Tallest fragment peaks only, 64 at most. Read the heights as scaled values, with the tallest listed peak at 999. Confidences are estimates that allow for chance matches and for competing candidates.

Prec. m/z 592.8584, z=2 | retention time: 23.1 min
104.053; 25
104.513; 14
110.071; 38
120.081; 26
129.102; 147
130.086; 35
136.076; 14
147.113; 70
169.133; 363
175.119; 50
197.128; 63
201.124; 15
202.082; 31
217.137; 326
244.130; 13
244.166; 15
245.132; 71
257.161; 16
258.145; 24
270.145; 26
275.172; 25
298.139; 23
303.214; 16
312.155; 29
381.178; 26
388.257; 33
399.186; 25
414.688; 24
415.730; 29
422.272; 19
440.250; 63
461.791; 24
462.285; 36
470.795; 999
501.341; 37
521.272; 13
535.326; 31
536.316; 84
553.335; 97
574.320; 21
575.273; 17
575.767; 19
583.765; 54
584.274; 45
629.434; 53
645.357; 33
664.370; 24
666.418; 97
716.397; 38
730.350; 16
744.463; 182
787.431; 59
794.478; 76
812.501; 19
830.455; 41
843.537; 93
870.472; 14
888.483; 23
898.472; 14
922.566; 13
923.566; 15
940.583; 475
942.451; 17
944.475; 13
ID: LMPVDKIIQK (prob. 0.99)
Mods: none
Share of listed intensity explained: 79%
Bonds covered: 9 of 9
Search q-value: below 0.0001
Protein match: Phosphopantothenoylcysteine decarboxylase (Amuc_0463, B2UNI9)
Explained peaks: 104.05 -> imm M, 129.10 -> y1-H2O, 130.09 -> y1-NH3, 147.11 -> y1, 169.13 -> PV-CO internal, 197.13 -> PV internal, 217.14 -> a2, 244.13 -> DK internal, 245.13 -> b2, 257.16 -> y2-H2O, 258.15 -> y2-NH3, 275.17 -> y2, 312.16 -> PVD internal, 388.26 -> y3, 422.27 -> y7(2+), 440.25 -> PVDK internal, 461.79 -> y8-H2O(2+), 462.29 -> y8-NH3(2+), 470.80 -> y8(2+), 501.34 -> y4, 536.32 -> y9(2+), 553.34 -> PVDKI internal, 629.43 -> y5, 666.42 -> PVDKII internal, 744.46 -> y6, 843.54 -> y7, 922.57 -> y8-H2O, 923.57 -> y8-NH3, 940.58 -> y8

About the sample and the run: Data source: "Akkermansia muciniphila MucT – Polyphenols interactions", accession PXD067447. The sample originates from Akkermansia muciniphila ATCC BAA-835. Protein digestion was performed with trypsin. These are HCD spectra acquired on Orbitrap Exploris 480.